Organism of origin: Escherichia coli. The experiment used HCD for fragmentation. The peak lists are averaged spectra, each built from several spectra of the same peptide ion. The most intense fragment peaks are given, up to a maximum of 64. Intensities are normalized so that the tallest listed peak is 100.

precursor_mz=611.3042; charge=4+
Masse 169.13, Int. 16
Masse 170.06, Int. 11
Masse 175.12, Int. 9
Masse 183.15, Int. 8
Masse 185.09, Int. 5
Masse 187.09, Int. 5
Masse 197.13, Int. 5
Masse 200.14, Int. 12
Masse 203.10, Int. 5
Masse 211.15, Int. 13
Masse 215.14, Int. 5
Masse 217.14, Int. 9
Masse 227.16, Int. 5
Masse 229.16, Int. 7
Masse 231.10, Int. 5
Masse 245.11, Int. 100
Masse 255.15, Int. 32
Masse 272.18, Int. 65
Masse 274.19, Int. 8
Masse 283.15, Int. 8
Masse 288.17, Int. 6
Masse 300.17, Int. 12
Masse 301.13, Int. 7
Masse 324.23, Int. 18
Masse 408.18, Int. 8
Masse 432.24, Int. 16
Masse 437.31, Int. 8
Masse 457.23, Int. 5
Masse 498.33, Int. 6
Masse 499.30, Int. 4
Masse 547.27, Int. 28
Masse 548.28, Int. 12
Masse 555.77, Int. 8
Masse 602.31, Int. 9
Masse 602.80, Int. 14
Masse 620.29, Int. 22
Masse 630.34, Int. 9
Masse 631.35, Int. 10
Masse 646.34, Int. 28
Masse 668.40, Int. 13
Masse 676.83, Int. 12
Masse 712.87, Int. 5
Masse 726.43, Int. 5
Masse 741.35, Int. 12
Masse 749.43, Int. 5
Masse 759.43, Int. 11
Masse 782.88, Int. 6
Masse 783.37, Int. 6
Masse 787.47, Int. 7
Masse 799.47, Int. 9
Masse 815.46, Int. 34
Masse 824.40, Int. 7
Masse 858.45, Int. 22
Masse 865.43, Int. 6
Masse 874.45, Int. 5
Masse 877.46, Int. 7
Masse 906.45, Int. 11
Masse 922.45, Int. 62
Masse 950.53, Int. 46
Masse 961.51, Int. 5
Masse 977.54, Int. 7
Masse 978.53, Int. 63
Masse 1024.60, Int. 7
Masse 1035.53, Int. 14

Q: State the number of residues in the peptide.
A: The peptide is 19 residues long.

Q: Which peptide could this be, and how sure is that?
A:
- YHRPQNWQELETTLVDAWR (high)

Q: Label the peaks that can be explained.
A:
175.12,y1
432.24,y3
547.27,y4
646.34,y5
961.51,y8
301.13,b2
457.23,b3
555.77,b8^2
620.29,b9^2
676.83,b10^2
741.35,b11^2
782.88,b12-H2O^2
783.37,b12-NH3^2
548.28,y4 iso1